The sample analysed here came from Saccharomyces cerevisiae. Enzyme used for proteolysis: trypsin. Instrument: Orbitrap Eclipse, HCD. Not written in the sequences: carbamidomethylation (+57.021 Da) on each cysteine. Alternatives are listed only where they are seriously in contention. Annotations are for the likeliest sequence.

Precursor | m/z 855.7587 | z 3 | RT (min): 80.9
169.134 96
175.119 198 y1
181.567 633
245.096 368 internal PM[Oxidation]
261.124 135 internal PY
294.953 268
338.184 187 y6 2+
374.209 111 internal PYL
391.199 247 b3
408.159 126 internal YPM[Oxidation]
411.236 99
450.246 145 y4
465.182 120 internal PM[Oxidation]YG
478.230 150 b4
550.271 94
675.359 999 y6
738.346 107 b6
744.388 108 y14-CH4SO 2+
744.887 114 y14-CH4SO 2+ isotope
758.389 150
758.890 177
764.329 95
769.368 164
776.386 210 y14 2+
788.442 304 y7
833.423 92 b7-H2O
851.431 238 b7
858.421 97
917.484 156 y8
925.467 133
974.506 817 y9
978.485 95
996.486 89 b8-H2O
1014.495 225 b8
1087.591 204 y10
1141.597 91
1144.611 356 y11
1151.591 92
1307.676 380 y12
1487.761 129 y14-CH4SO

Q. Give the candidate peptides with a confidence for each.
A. YGK[Acetyl]SPYLYPM[Oxidation]YGLGELPQGFAR
Probability: 0.95

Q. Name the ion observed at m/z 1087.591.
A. At m/z 1087.591 the ion is y10, which denotes the last 10 residues (LGELPQGFAR), charge 1+.